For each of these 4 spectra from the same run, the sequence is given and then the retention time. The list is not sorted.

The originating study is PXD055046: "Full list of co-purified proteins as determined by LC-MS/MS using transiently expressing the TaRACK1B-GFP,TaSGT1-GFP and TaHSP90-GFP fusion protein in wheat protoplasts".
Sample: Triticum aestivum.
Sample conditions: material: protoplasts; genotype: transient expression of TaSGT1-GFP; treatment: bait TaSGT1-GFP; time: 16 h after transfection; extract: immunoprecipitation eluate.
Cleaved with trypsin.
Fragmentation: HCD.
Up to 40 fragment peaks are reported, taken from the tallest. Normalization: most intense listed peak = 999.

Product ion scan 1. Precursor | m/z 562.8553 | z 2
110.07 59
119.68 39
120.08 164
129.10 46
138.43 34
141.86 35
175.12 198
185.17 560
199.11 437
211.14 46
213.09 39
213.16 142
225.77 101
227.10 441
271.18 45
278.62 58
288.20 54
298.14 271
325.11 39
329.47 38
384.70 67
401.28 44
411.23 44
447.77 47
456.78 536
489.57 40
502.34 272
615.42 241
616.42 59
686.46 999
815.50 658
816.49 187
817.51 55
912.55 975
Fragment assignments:
| m/z | ion |
|---|---|
| 175.12 | y(1) |
| 185.17 | a(2) |
| 199.11 | internal PE-CO |
| 211.14 | internal LP |
| 213.16 | b(2) |
| 227.10 | internal PE |
| 271.18 | y(2)-NH3 |
| 288.20 | y(2) |
| 298.14 | internal PEA |
| 447.77 | y(8)-H2O 2+ |
| 456.78 | y(8) 2+ |
| 502.34 | y(4) |
| 615.42 | y(5) |
| 686.46 | y(6) |
| 815.50 | y(7) |
| 912.55 | y(8) |
Ranked matches: {"VLPEALTLIR": "near certain, 99%"}
tR = 52.2 min

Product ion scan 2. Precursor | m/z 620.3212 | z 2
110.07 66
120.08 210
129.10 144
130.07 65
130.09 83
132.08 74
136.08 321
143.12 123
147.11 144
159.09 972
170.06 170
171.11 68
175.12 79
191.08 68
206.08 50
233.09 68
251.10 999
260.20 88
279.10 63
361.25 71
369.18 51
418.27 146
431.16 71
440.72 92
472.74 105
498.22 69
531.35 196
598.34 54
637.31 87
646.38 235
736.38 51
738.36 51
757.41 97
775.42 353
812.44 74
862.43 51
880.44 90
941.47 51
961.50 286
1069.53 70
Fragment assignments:
| m/z | ion |
|---|---|
| 120.08 | F immonium |
| 136.08 | Y immonium |
| 143.12 | a(2) |
| 171.11 | b(2) |
| 175.12 | y(1) |
| 598.34 | y(4) |
| 812.44 | y(6) |
| 941.47 | y(7) |
| 1069.53 | y(9) |
Ranked matches: {"GLGAEVDLFYR": "near certain, 99%"}
Looks chimeric with: DYWEDIGTIK, 2+, precursor 620.30. Ions: y(1) 147.11, y(2) 260.20, b(2) 279.10, y(3) 361.25, y(4) 418.27, y(5) 531.35, y(6) 646.38, y(7) 775.42, y(8) 961.50
tR = 51.6 min

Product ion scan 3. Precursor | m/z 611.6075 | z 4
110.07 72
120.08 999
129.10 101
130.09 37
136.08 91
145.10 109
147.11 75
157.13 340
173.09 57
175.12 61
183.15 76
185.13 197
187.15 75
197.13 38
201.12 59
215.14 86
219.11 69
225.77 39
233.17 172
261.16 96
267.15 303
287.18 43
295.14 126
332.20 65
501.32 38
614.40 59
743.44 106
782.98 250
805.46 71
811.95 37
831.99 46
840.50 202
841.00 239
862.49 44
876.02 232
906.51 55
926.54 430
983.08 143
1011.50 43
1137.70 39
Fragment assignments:
| m/z | ion |
|---|---|
| 120.08 | F immonium |
| 129.10 | y(1)-H2O |
| 130.09 | y(1)-NH3 |
| 145.10 | internal TA-CO |
| 147.11 | y(1) |
| 157.13 | a(2) |
| 173.09 | internal TA |
| 185.13 | b(2) |
| 187.15 | internal LT-CO |
| 197.13 | internal LT-H2O |
| 215.14 | internal LT |
| 233.17 | internal LF-CO |
| 261.16 | internal LF |
| 267.15 | internal FF-CO |
| 295.14 | internal FF |
| 332.20 | b(3) |
| 501.32 | y(4) |
| 614.40 | y(5) |
| 743.44 | y(6) |
| 782.98 | y(14) 2+ |
| 831.99 | y(15)-NH3 2+ |
| 840.50 | y(15) 2+ |
| 841.00 | y(15) 2+ M+1 |
| 876.02 | y(16) 2+ |
| 906.51 | b(17)-H2O 2+ |
| 926.54 | y(17) 2+ |
| 983.08 | y(18) 2+ |
| 1137.70 | y(10) |
Ranked matches: {"ALFFLTADGTLRPIAIELTRPK": "near certain, 99%"}
tR = 62.7 min

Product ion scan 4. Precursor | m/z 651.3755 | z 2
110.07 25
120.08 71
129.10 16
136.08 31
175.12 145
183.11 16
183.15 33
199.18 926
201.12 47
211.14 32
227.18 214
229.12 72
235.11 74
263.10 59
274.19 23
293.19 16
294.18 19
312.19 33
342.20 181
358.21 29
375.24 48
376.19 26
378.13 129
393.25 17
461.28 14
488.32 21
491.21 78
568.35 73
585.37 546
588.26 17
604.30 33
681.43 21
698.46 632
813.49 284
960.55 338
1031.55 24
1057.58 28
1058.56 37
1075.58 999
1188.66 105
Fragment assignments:
| m/z | ion |
|---|---|
| 120.08 | F immonium |
| 175.12 | y(1) |
| 183.11 | internal TV-H2O |
| 183.15 | internal LP-CO |
| 199.18 | a(2) |
| 201.12 | internal TV |
| 211.14 | internal LP |
| 227.18 | b(2) |
| 229.12 | internal ID |
| 235.11 | internal DF-CO |
| 263.10 | internal DF |
| 274.19 | y(2) |
| 293.19 | y(5) 2+ |
| 294.18 | internal PIT-H2O |
| 312.19 | internal PIT |
| 342.20 | b(3) |
| 358.21 | y(3)-NH3 |
| 375.24 | y(3) |
| 376.19 | internal IDF |
| 378.13 | internal DFD |
| 488.32 | y(4) |
| 491.21 | internal IDFD |
| 568.35 | y(5)-NH3 |
| 585.37 | y(5) |
| 604.30 | b(5) |
| 681.43 | y(6)-NH3 |
| 698.46 | y(6) |
| 813.49 | y(7) |
| 960.55 | y(8) |
| 1057.58 | y(9)-H2O |
| 1058.56 | y(9)-NH3 |
| 1075.58 | y(9) |
| 1188.66 | y(10) |
Ranked matches: {"IIDFDLPITVR": "near certain, 99%"}
tR = 61.8 min